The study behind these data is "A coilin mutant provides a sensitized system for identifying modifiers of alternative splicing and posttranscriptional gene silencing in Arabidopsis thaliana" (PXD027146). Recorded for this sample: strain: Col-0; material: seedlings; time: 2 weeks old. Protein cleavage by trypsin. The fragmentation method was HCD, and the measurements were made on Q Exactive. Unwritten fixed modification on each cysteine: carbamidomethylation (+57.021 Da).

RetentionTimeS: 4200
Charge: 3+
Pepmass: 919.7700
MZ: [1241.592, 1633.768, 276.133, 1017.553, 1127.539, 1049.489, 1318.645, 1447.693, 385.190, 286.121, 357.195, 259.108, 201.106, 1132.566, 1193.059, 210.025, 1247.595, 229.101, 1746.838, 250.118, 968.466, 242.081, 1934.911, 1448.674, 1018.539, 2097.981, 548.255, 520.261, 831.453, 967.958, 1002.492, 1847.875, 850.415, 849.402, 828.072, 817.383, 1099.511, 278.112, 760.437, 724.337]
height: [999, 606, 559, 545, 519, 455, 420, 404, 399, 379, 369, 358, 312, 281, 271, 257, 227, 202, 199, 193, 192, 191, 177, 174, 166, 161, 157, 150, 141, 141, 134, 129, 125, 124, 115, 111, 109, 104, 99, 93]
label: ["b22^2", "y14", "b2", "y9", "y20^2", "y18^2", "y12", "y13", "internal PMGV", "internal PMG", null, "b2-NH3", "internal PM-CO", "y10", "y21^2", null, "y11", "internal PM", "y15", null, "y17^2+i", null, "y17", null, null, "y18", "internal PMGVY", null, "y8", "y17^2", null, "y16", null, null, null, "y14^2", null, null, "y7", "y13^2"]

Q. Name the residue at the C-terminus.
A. Lysine, written K.

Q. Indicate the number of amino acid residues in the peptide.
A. Length: 24 residues.

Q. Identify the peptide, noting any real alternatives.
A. FQPMGVYSTLWEADDWATRGGIEK - almost certain

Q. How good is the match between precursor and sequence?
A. With a calculated m/z of 919.7708, the error comes to -0.8 ppm.

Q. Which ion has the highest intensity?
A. Ion b22^2 is the peak at m/z 1241.592: the first 22 residues (FQPMGVYSTLWEADDWATRGGI), charge 2+.

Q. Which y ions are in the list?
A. y7, y8, y9, y10, y11, y12, y13, y14, y15, y16, y17, y18, y20 and y21.

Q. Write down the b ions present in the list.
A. b2 and b22.